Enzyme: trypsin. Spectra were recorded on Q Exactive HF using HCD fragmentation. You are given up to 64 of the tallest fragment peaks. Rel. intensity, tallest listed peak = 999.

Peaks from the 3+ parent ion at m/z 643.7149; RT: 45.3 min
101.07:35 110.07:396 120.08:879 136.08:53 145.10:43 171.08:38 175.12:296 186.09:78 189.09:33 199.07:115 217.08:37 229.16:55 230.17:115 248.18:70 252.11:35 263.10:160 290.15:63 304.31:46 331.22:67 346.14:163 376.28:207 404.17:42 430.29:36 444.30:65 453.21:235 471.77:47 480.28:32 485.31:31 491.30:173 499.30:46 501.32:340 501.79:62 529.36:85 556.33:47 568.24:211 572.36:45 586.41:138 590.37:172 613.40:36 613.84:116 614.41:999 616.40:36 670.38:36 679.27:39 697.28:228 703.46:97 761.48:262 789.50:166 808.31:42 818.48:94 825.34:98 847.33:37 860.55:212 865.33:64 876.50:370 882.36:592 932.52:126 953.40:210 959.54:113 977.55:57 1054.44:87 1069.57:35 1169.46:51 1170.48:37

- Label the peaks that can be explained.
  y1 376.28
y2 491.30
y3 590.37
y4 703.46
y5 818.48
y6 932.52
b1 331.22
b2 430.29
b3 529.36
b5 789.50
b6 860.55
b7++ 499.30
b8++ 556.33
b9++ 613.84
b10++ 670.38
y3-H2O 572.36
imm(H) 110.07
imm(F) 120.08
cleaved tag 230.17

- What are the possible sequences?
  1) [TMT6plex]-TVVLFAHNDLVDK[TMT6plex] 99%